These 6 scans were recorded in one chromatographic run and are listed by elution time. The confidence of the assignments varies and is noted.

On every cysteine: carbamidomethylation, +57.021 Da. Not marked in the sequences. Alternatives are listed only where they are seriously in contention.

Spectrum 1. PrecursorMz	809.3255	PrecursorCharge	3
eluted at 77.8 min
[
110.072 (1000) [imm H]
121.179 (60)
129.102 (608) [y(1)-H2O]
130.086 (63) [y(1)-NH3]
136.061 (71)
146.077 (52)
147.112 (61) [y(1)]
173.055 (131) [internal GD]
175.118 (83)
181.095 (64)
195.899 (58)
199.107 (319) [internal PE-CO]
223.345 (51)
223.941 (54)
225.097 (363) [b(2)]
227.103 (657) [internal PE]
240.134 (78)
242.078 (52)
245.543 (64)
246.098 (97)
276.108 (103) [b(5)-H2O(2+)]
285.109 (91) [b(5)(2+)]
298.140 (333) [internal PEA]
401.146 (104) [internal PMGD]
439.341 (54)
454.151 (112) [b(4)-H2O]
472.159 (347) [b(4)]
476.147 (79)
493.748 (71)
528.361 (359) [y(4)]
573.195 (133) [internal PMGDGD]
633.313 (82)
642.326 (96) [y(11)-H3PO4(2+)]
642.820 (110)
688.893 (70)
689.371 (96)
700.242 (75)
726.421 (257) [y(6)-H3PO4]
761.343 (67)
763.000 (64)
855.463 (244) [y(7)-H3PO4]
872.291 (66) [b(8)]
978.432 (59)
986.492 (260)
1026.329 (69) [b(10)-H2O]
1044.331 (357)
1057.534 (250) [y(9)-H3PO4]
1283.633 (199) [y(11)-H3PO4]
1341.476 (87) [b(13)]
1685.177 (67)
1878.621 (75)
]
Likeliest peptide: HSCSPMGDGDPEAMEES(ph)PRKK with an M+1 precursor
Chance of being right: 99%
Calculated mass: 2423.9545 Da
Cleavages seen: 7 of 20

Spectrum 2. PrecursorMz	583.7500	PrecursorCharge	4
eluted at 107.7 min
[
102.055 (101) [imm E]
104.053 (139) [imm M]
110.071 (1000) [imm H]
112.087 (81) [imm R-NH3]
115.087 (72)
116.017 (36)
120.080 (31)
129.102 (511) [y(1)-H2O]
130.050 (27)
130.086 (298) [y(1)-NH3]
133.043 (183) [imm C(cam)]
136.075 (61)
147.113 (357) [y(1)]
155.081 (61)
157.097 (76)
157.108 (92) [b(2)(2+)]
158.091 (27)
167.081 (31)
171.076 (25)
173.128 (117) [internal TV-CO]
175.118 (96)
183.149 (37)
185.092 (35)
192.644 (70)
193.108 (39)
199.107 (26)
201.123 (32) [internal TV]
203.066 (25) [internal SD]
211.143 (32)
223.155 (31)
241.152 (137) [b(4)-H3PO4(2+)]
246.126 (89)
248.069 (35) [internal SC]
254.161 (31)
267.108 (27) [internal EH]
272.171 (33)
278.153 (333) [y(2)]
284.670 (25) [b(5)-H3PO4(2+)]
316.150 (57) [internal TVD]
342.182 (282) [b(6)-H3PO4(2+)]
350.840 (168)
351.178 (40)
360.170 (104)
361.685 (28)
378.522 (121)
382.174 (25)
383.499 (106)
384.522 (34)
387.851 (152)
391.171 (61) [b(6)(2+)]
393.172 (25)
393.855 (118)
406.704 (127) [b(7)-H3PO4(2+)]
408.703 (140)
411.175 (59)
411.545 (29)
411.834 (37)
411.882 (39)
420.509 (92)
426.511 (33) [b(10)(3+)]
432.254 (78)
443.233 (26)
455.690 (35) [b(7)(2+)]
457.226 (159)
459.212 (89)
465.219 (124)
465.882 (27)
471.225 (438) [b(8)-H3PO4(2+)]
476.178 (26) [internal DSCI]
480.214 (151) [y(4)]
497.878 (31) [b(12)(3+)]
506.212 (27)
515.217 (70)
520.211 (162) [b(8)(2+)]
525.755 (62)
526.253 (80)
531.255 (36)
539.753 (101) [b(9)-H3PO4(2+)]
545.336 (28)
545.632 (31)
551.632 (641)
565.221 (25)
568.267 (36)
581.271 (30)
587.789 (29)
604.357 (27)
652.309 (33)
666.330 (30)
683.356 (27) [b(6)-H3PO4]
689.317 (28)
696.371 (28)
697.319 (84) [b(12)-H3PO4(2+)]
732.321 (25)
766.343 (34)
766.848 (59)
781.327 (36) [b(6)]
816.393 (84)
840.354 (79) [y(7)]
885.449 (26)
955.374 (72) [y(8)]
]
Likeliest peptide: RRVS(ph)SDEEHTVDSCISDMK with an M+1 precursor
Chance of being right: 90%
Competing matches: RRVSS(ph)DEEHTVDSCISDMK with an M+1 precursor (confidence 10%)
The site of the modification is ambiguous.
Calculated mass: 2329.9668 Da
Cleavages seen: 10 of 18

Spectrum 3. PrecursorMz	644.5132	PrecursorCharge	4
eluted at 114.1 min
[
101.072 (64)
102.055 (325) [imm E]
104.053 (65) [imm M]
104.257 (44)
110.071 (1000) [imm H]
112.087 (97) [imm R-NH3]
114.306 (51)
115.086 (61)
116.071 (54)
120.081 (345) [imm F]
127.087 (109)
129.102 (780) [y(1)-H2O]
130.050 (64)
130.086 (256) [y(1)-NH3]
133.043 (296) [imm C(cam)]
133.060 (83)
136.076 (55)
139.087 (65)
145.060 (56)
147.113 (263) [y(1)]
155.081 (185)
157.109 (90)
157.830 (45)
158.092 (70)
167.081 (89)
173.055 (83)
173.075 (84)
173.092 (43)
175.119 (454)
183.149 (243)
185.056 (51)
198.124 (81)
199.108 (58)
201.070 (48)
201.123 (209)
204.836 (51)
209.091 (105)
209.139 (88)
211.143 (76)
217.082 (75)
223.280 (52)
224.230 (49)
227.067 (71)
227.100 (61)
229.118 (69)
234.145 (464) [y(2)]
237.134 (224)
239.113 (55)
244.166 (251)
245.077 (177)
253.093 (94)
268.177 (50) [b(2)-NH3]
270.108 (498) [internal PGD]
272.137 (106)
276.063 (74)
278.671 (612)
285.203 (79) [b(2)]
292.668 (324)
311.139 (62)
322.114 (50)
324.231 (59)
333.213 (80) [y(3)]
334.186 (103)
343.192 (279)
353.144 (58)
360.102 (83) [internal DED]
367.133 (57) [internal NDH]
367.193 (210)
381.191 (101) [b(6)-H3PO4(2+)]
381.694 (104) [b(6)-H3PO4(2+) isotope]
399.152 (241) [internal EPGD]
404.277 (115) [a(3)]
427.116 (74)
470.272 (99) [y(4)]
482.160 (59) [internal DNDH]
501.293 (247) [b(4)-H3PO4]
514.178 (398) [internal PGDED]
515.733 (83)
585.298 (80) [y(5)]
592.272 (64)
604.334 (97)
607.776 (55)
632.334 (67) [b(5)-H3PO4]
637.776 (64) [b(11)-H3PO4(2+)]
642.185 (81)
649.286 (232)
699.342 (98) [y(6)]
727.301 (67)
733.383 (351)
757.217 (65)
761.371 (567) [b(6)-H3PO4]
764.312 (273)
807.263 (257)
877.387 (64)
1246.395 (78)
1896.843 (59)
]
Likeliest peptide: RKFS(ph)MEPGDEDLDCDNDHVSK with an M+1 precursor
Chance of being right: 99%
Calculated mass: 2573.0200 Da
Cleavages seen: 7 of 20

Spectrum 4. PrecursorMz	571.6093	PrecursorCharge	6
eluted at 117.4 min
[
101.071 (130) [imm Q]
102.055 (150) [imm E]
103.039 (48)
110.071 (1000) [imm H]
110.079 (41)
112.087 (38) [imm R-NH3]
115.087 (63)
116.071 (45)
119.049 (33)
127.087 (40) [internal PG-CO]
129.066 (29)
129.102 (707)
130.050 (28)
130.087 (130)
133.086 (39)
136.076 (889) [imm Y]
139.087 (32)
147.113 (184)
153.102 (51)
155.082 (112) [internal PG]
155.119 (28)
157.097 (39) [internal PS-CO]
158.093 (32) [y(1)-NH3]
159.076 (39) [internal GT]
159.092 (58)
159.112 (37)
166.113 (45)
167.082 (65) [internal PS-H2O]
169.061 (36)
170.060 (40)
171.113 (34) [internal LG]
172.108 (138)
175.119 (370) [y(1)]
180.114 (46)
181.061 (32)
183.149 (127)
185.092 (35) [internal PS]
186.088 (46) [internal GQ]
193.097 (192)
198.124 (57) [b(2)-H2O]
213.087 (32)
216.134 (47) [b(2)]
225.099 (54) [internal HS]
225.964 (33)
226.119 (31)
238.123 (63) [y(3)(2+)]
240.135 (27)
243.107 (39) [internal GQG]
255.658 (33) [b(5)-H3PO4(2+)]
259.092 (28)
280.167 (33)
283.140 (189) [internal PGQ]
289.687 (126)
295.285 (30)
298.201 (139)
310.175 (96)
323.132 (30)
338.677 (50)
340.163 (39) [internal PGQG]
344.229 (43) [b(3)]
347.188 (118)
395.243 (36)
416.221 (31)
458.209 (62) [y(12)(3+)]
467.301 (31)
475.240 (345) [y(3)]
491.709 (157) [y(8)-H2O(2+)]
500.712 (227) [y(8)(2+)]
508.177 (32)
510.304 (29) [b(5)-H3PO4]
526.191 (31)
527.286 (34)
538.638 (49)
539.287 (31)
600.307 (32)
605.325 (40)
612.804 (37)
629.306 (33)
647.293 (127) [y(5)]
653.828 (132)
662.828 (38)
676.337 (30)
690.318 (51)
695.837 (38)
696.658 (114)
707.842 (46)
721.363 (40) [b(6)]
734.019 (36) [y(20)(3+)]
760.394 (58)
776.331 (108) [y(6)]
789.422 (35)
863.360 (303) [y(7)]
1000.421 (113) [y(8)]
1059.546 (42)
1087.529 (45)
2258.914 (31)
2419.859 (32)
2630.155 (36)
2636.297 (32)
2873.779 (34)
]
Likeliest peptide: KSKS(ph)PIPGQGYLGTERPSSVSSVHSEGDYHR with an M+2 precursor
Chance of being right: 90%
Calculated mass: 3421.6052 Da
Cleavages seen: 11 of 30

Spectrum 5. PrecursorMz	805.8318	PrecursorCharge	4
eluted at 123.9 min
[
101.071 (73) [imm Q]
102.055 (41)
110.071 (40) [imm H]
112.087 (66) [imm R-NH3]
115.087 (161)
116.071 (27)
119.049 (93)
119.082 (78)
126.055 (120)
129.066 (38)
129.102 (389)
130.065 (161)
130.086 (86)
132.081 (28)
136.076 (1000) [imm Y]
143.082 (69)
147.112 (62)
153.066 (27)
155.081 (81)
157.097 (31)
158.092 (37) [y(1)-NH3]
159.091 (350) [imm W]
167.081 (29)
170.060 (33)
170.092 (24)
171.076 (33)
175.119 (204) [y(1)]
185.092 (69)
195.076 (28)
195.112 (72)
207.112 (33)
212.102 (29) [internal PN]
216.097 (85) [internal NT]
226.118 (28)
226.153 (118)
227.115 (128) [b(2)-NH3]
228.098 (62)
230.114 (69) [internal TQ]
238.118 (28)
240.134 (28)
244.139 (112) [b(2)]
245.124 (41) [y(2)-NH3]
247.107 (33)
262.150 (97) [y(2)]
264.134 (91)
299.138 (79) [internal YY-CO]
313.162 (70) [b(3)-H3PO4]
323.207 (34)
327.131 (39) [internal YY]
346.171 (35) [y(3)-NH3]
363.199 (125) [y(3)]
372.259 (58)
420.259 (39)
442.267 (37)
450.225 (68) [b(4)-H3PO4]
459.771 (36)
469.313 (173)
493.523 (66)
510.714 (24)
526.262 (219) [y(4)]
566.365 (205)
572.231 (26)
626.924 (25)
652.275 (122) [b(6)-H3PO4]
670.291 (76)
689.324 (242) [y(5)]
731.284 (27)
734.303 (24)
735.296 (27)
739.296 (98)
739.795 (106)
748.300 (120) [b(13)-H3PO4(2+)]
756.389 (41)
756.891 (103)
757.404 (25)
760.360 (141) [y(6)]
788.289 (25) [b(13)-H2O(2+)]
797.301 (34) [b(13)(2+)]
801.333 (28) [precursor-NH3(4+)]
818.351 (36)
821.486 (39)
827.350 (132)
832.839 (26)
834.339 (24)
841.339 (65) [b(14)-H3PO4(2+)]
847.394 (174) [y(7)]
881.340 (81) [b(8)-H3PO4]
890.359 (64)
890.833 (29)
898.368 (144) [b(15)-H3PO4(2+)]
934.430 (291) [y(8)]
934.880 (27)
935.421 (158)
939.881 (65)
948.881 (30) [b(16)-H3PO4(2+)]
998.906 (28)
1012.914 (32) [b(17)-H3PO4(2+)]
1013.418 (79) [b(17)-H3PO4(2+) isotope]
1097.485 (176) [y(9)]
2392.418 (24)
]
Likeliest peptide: SRS(ph)HSDNDRPNCSWNTQYSSAYYTSR with an M+1 precursor
Chance of being right: 65%
Competing matches: SRSHSDNDRPNCS(ph)WNTQYSSAYYTSR with an M+1 precursor (confidence 20%); SRSHS(ph)DNDRPNCSWNTQYSSAYYTSR with an M+1 precursor (confidence 10%)
The site of the modification is ambiguous.

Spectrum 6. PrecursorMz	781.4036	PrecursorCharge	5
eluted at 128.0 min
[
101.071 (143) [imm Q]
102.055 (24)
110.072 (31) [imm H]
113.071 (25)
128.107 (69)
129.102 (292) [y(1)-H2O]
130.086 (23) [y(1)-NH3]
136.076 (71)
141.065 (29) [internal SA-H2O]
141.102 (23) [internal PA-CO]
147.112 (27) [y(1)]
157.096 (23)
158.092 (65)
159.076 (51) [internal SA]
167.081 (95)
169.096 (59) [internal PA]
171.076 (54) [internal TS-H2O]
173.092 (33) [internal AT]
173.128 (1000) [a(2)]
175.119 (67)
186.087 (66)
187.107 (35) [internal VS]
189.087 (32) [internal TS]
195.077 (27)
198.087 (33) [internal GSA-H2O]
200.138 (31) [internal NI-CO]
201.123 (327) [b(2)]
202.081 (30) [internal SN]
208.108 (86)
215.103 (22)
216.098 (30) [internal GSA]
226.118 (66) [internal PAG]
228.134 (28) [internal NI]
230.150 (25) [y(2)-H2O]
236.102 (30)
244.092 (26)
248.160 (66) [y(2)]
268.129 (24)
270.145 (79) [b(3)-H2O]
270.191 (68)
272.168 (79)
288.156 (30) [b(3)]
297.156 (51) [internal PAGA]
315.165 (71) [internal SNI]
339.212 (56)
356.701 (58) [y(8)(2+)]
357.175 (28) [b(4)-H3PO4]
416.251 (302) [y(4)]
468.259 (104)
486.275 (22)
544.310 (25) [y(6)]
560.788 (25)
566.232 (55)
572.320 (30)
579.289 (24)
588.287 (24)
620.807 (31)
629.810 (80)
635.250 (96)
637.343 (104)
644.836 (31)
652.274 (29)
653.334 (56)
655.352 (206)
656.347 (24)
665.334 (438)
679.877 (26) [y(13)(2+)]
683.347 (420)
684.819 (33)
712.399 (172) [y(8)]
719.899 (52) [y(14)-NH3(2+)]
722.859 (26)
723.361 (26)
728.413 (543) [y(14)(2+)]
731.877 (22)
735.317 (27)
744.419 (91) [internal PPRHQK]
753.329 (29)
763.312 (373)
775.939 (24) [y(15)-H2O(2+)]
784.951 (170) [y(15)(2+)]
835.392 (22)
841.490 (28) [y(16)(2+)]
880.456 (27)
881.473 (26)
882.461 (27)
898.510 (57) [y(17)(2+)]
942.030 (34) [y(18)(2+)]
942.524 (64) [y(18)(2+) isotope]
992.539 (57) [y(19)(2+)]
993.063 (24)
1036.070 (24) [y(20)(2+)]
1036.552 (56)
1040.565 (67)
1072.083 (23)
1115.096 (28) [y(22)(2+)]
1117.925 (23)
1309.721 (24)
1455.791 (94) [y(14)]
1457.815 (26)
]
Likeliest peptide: TVSS(ph)PPTSPRPGSAATVSASTSNIIPPRHQKPAGAPATK with an M+1 precursor
Chance of being right: 30%
Competing matches: TVSSPPTS(ph)PRPGSAATVSASTSNIIPPRHQKPAGAPATK with an M+1 precursor (confidence 30%); TVSSPPTSPRPGS(ph)AATVSASTSNIIPPRHQKPAGAPATK with an M+1 precursor (confidence 10%)
The site of the modification is ambiguous.

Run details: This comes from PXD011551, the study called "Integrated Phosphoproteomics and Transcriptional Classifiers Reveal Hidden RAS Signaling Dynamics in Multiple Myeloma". The analysed material came from Homo sapiens. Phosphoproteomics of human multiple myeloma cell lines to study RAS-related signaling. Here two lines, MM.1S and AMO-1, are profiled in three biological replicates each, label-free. Sample details: health: multiple myeloma; strain: MM.1S; extract: phosphopeptide enrichment (Fe3+-IMAC). Protease: trypsin. Tandem mass spectra were obtained on Q Exactive Plus by means of HCD fragmentation.